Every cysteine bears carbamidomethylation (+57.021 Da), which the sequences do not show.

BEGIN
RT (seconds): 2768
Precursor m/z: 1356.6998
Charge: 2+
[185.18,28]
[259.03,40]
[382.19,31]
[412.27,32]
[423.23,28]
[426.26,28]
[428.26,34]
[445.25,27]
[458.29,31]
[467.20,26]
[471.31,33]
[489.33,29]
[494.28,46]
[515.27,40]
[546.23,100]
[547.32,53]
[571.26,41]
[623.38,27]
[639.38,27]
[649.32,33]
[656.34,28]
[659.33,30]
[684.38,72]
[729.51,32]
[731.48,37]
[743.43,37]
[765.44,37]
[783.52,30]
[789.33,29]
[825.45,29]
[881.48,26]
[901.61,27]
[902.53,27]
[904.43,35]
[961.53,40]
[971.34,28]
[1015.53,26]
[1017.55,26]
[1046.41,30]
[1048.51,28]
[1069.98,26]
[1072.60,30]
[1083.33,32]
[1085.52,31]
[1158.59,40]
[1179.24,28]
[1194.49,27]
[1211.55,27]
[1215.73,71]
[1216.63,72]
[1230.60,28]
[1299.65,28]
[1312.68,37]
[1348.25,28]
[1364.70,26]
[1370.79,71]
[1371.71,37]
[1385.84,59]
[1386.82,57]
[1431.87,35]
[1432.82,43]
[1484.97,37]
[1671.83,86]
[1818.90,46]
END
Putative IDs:
1. NPNPQTLSYTLIAQDAEIEVSPGVR 90%
Elemental formula: C118H190N32O41
Explained intensity: 18%
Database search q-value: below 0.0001
Order not shown by the fragments: N1-N3, Q5-L7, S8-Y9, T10-I12, Q14-I18, E19-V20, P22-R25
Fragment assignments: 423.23 is b(4), 428.26 is y(4), 515.27 is y(5), 743.43 is y(7), 765.44 is b(7), 1015.53 is b(9), 1072.60 is y(20)-H2O++, 1194.49 is y(22)++, 1211.55 is b(11)-H2O, 1299.65 is y(12), 1370.79 is y(13), 1371.71 is y(13) M+1

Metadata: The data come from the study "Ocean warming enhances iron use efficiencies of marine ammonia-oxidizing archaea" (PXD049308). This sample is of Nitrosopumilus maritimus SCM1 origin. Conditions of this sample: strain: SCM1; material: whole cells; medium: trace metal clean medium with 1 mM ammonia. Digestion was done with trypsin. Instrument used: Orbitrap Fusion. Fragments were measured at unit resolution, so match them within 0.5 m/z.